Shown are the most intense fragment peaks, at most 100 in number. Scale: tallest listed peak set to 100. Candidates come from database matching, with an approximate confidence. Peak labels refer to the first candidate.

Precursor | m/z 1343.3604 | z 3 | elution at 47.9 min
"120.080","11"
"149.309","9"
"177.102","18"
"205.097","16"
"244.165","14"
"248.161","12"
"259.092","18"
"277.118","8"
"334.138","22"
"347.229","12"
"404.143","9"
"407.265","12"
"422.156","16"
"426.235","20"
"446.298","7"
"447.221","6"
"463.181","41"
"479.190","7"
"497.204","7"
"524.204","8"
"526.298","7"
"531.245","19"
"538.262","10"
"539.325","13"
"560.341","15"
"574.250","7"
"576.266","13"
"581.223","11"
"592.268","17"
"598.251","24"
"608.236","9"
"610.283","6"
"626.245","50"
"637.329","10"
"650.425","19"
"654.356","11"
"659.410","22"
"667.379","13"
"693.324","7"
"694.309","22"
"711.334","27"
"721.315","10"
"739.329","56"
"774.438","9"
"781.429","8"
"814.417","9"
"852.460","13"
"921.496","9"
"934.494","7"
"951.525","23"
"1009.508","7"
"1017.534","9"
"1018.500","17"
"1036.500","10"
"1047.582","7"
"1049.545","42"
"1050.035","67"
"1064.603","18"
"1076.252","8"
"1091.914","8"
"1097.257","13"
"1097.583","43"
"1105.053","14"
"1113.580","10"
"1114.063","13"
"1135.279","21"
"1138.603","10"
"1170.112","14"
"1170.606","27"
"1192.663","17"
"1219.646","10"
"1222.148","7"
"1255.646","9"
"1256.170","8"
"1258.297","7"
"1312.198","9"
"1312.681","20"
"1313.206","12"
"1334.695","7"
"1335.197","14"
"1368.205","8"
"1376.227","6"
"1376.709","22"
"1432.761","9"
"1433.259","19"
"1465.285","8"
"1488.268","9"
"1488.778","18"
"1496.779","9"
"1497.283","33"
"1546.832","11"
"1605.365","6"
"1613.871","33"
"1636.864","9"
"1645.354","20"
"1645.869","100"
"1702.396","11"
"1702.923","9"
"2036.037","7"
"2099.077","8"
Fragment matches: 120.08 imm F, 177.10 a2, 205.10 b2, 248.16 y2, 334.14 b3, 347.23 y3, 404.14 int(EEY-H2O), 422.16 int(EEY), 426.24 int(PTVQ), 446.30 y4, 463.18 b4, 560.34 y5, 598.25 a5, 608.24 b5-H2O, 626.25 b5, 659.41 y6, 667.38 int(PTVQLQ), 711.33 a6, 721.32 b6-H2O, 739.33 b6, 774.44 y7, 921.50 y8, 1017.53 y18-CH4SO²⁺, 1018.50 b9-H2O, 1036.50 b9, 1049.55 y18²⁺, 1105.05 y19-NH3²⁺, 1113.58 y19²⁺, 1170.11 y20²⁺, 1170.61 y20²⁺+i, 1219.65 y21²⁺, 1312.20 y23²⁺, 1376.23 y24²⁺, 1432.76 y25²⁺, 1433.26 y25²⁺+i, 1488.27 y26-NH3²⁺, 1488.78 y26-NH3²⁺+i, 1496.78 y26²⁺, 1636.86 y29-NH3²⁺, 1645.35 y29²⁺
Shortlist:
1. GFEEYLPTVQLQNAVLQPFQVTNTM[Oxidation]NKFDVNVVTK: 99%
PTMs: oxidation on M25
Chemical formula: C182H283N45O56S
Calculated monoisotopic mass: 4027.0401 Da
Mass error: +4.8 ppm
Share of listed intensity explained: 44%
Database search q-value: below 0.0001
Species: Akkermansia muciniphila
Neutral mass: 4027.059 Da
Order taken from the database: G1-F2, P7-V9, N13-A14, P18-K27, T34-K35

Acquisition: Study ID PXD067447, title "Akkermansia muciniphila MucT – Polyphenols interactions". Organism of origin: Akkermansia muciniphila ATCC BAA-835. Protease: trypsin. Mass spectrometer Orbitrap Exploris 480, fragmentation HCD.